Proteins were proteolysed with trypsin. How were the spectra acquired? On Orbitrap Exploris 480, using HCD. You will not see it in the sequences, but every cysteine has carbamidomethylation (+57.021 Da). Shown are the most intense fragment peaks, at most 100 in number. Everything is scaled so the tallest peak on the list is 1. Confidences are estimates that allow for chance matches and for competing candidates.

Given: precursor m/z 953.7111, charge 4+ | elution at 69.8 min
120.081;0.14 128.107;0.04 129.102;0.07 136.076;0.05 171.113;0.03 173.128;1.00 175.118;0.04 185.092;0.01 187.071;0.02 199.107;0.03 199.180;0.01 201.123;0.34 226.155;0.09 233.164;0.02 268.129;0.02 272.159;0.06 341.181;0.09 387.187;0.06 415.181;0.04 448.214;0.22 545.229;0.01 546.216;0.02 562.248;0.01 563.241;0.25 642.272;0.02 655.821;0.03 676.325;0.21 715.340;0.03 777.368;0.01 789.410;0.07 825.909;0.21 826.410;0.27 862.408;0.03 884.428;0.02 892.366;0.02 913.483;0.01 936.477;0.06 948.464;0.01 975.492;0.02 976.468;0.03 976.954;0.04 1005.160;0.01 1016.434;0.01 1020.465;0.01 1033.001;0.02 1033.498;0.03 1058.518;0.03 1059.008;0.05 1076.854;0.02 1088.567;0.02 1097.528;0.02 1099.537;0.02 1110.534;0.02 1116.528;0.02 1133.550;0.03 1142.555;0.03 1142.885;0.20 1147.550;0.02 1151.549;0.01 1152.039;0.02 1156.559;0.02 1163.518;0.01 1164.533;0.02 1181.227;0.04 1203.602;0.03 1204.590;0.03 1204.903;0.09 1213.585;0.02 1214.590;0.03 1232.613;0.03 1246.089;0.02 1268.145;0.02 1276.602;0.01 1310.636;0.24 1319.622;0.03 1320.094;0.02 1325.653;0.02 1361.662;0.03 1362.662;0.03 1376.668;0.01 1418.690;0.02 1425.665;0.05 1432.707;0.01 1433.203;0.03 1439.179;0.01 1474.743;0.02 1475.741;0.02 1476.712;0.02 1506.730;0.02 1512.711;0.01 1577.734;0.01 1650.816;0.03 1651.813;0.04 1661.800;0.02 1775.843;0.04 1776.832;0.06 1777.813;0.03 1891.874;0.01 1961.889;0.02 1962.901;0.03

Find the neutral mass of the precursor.
3810.815 Da, where the mass equals 4 times (m/z − 1.00728).

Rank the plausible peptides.
SIADPTSEFSQDKLVEIGEDPKDPGGYFIIN(+0.98)GSER
ID confidence: 99%

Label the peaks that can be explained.
120.081: imm(F), 136.076: imm(Y), 171.113: IG internal, 173.128: a2+, 175.118: y1+, 187.071: AD internal, 199.107: PT internal, 201.123: b2+, 226.155: PK internal, 272.159: b3+, 341.181: DPK internal, 387.187: b4+, 415.181: PTSE internal, 448.214: y4+, 545.229: y5-H2O+, 546.216: y5-NH3+, 562.248: PTSEF internal, 563.241: y5+, 655.821: y12++, 676.325: y6+, 789.410: y7+, 825.909: y15++, 826.410: y15++ iso1, 936.477: y8+, 1033.001: y19++, 1033.498: y19++ iso1, 1097.528: y20++, 1099.537: y9+, 1142.555: y31+++, 1156.559: y10+, 1163.518: b11+, 1203.602: y22++, 1213.585: y11+, 1214.590: y11+ iso1, 1310.636: y12+, 1319.622: b25-H2O++, 1425.665: y13+, 1432.707: y26++, 1433.203: y26++ iso1, 1650.816: y15+, 1651.813: y15+ iso1

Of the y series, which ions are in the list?
y1, y4, y5, y6, y7, y8, y9, y10, y11, y12, y13, y15, y19, y20, y22, y26 and y31.

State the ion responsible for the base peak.
The ion a2+ gives the peak at m/z 173.128; it corresponds to the first 2 residues (SI), charge 1+, minus CO.

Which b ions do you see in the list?
b2, b3, b4 and b11.

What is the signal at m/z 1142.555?
m/z 1142.555 is labelled y31+++, which refers to the last 31 residues (PTSEFSQDKLVEIGEDPKDPGGYFIINGSER), charge 3+.